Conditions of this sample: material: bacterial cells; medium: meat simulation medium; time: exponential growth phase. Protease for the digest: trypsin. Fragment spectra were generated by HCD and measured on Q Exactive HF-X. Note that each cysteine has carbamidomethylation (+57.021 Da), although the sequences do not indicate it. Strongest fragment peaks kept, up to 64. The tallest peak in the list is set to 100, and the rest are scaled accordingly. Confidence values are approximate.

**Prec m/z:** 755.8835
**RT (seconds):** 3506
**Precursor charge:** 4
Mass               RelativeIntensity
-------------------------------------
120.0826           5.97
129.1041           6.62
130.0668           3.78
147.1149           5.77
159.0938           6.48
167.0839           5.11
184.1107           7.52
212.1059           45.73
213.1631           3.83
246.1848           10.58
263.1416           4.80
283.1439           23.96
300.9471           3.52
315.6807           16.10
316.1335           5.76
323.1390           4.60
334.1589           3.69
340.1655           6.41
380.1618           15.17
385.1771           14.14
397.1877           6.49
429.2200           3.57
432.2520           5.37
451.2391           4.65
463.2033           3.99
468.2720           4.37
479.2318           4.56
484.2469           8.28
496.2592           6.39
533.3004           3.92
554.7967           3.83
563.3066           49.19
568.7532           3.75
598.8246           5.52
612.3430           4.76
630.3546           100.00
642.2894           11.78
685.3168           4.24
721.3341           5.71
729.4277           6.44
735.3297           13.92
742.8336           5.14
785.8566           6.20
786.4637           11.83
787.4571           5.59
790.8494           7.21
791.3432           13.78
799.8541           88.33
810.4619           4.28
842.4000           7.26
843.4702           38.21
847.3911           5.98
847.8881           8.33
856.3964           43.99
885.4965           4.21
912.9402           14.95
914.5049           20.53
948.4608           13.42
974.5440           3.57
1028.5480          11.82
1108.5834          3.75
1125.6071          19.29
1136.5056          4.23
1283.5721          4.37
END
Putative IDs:
#1 NN[+0.9840]GGGHVNHTFFWEILAPNAGGVPTGEVK - likely, 80%
#2 N[+0.9840]NGGGHVNHTFFWEILAPNAGGVPTGEVK - long shot, 10%
#3 NNGGGHVN[+0.9840]HTFFWEILAPNAGGVPTGEVK - long shot, 5%
Positional isomers that this scan does not fully resolve.
Assignments (top candidate): imm F at 120.0826, y1-H2O at 129.1041, y1 at 147.1149, imm W at 159.0938, internal-PN-CO at 184.1107, internal-PN at 212.1059, y2 at 246.1848, internal-APN at 283.1439, y6(2+) at 315.6807, internal-WE at 316.1335, internal-FW at 334.1589, internal-PNAG at 340.1655, internal-PTGE at 385.1771, internal-PNAGG at 397.1877, internal-WEI at 429.2200, y4 at 432.2520, internal-FWE at 463.2033, internal-PTGEV at 484.2469, internal-PNAGGV at 496.2592, y5 at 533.3004, y12-NH3(2+) at 554.7967, y12(2+) at 563.3066, b11(2+) at 568.7532, y13(2+) at 598.8246, y6-H2O at 612.3430, y6 at 630.3546, b12(2+) at 642.2894, y7 at 729.4277, b13(2+) at 735.3297, b14-H2O(2+) at 790.8494, b14-NH3(2+) at 791.3432, b14(2+) at 799.8541, y9 at 843.4702, b15-H2O(2+) at 847.3911, b15-NH3(2+) at 847.8881, b15(2+) at 856.3964, b16(2+) at 912.9402, y10 at 914.5049, b17(2+) at 948.4608, y11 at 1028.5480, y12-NH3 at 1108.5834, y12 at 1125.6071, b11 at 1136.5056, b12 at 1283.5721